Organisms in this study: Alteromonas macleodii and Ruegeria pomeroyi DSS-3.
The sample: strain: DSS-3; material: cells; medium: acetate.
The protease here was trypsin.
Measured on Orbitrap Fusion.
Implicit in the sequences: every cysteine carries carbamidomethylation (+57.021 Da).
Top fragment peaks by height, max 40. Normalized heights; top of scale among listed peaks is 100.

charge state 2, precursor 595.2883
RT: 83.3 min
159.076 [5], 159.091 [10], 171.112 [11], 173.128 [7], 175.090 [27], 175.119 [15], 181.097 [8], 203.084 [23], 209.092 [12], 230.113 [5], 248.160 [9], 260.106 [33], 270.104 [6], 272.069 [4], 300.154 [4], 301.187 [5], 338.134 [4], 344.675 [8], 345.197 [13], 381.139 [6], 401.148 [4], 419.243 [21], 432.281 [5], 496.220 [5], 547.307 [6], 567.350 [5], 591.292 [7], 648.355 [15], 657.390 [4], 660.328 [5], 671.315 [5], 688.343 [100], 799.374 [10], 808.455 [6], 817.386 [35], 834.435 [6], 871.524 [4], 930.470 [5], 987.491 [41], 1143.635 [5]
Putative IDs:
#1 AMGIEPGDMIR (prob. 99%)
Modifications: none
Theoretical neutral mass: 1188.5631 Da
Backbone bonds with an ion: 7 of 10
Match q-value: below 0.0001
Neutral mass: 1188.562 Da
Residues whose order the peaks leave open: A1-M2, G7-D8, M9-I10
Fragment assignments:
175.119: y1+
419.243: y3+
591.292: y5+
688.343: y6+
344.675: y6++
817.386: y7+
930.470: y8+
987.491: y9+
203.084: b2+
260.106: b3+
671.315: y6-NH3+
799.374: y7-H2O+
175.090: a2+
171.112: GI internal
300.154: GIE internal
401.148: PGDM internal